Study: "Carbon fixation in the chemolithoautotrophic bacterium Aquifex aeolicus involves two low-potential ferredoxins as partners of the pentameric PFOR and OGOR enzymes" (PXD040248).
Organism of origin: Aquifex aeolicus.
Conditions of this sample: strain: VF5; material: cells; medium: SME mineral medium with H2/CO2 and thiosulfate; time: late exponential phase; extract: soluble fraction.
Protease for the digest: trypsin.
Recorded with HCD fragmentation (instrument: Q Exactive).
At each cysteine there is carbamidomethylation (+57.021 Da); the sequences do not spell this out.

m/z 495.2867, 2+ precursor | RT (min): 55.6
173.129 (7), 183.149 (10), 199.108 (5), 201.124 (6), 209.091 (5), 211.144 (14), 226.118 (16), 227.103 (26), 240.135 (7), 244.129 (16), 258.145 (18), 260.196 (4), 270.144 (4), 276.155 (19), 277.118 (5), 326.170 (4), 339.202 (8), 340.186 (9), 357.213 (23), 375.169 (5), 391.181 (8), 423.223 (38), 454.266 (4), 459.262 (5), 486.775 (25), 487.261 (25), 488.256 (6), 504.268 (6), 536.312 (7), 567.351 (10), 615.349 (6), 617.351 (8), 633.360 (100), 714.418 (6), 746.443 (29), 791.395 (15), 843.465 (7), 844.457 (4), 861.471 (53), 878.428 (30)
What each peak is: 633.36 y5, 861.47 y7, 423.22 y3, 746.44 y6, 227.10 b2-NH3, 486.78 precursor-NH3 2+, 357.21 b3, 276.16 y2, 258.15 y2-H2O, 244.13 b2, 226.12 b2-H2O, 211.14 IP internal, 183.15 IP-CO internal, 567.35 b5, 340.19 b3-NH3, 339.20 b3-H2O, 536.31 y4, 843.47 b7, 714.42 b6, 615.35 y5-H2O, 277.12 FE internal, 454.27 b4, 326.17 DIP internal
Top candidate: KDIPIFEK
Match probability: 99%
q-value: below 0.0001
Protein: DNA-directed RNA polymerase subunit beta' (rpoC, O67763)
Residues: 320-327
Measured neutral mass: 988.559 Da